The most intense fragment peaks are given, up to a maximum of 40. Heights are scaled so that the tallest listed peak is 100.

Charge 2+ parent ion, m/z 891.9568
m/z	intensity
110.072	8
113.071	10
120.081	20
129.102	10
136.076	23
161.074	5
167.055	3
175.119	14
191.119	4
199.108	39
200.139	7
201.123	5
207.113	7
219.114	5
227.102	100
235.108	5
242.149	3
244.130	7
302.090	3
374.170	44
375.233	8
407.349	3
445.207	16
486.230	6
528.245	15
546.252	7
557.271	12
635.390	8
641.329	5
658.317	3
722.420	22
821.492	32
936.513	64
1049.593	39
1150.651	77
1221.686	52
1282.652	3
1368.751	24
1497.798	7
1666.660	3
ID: GMPEFATIDVSFISLR (prob. 99%)
Chemical formula: C81H127N19O24S
Error: -1.8 ppm
Backbone bonds with an ion: 11 of 15
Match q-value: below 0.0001
Protein match: Putative rRNA methyltransferase YqxC (yqxC, P19672)
Protein positions: 147-162
Protein's organism: Bacillus subtilis
Precursor neutral mass: 1781.899 Da
Residues the ladder does not order: G1-P3, F12-I13, S14-L15
Fragment assignments: 120.081 is imm. F, 161.074 is a2, 175.119 is y1, 191.119 is internal-FA-CO, 199.108 is internal-PE-CO, 201.123 is internal-IS, 207.113 is internal-SF-CO, 219.114 is internal-FA, 227.102 is internal-PE, 235.108 is internal-SF, 374.170 is internal-PEF, 375.233 is y3, 445.207 is internal-PEFA, 546.252 is internal-PEFAT, 635.390 is y5, 722.420 is y6, 821.492 is y7, 936.513 is y8, 1049.593 is y9, 1150.651 is y10, 1221.686 is y11, 1368.751 is y12, 1497.798 is y13

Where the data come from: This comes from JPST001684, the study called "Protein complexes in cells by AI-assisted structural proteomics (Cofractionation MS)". Source species: Bacillus subtilis subsp. subtilis str. 168. Conditions of this sample: strain: 168. The peptides result from digestion with trypsin. Instrument of acquisition: Q Exactive.